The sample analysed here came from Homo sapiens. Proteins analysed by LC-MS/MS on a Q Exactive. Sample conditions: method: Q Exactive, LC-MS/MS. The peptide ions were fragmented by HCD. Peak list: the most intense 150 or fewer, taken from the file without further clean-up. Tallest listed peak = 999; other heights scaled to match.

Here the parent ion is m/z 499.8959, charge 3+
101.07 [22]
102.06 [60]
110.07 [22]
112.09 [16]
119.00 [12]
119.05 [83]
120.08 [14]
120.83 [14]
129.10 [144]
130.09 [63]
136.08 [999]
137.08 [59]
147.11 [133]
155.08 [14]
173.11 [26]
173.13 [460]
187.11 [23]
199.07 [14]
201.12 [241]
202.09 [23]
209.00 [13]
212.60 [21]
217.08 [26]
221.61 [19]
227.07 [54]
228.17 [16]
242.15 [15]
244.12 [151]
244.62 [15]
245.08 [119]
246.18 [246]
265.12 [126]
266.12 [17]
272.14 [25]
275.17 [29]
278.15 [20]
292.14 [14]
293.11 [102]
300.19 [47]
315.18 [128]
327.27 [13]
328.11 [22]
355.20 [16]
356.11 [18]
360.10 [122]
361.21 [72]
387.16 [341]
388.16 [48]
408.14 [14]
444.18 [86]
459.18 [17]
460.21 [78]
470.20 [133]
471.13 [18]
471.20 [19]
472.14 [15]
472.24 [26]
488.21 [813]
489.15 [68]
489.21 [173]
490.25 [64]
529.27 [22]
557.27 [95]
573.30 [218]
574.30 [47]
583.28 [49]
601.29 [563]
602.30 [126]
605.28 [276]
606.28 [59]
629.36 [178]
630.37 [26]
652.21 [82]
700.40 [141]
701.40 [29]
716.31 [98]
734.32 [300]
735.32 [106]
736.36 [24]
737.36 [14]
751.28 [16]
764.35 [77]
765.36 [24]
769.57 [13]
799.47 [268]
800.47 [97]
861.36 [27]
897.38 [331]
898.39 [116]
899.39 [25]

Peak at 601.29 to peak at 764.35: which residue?
Difference 163.06, in line with tyrosine (Y) (residue mass 163.06).

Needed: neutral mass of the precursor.
Multiplying (m/z − 1.00728) by 3 gives a neutral mass of 1496.666 Da.

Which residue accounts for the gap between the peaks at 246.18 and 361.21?
Peak-to-peak difference 115.03; matches aspartate (D), residue mass 115.03.

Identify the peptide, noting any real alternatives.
{"RDDTIYEDEDVK": 0.99}

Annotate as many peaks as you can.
[(147.11, "y1 +K"), (246.18, "y2 +V"), (361.21, "y3 +D"), (490.25, "y4 +E"), (605.28, "y5 +D"), (734.32, "y6 +E"), (897.38, "y7 +Y"), (272.14, "b2 +RD"), (387.16, "b3 +D"), (488.21, "b4 +T"), (601.29, "b5 +I"), (764.35, "b6 +Y"), (129.10, "y1-H2O"), (130.09, "y1-NH3"), (228.17, "y2-H2O"), (472.24, "y4-H2O"), (716.31, "y6-H2O"), (470.20, "b4-H2O"), (583.28, "b5-H2O"), (292.14, "b5-H2O++"), (460.21, "a4"), (573.30, "a5"), (736.36, "a6"), (199.07, "int DT-H2O"), (217.08, "int DT"), (227.07, "int ED-H2O"), (245.08, "int ED"), (265.12, "int YE-CO"), (293.11, "int YE"), (360.10, "int DED"), (408.14, "int YED"), (489.15, "int EDED"), (102.06, "Imm-E"), (112.09, "Imm-R-NH3"), (136.08, "Imm-Y"), (137.08, "Imm-Y isotope"), (266.12, "int YE-CO isotope"), (388.16, "b3 isotope"), (471.20, "b4-H2O isotope"), (489.21, "b4 isotope"), (574.30, "a5 isotope"), (602.30, "b5 isotope"), (606.28, "y5 isotope"), (735.32, "y6 isotope"), (737.36, "a6 isotope"), (765.36, "b6 isotope"), (898.39, "y7 isotope"), (899.39, "y7 2nd isotope")]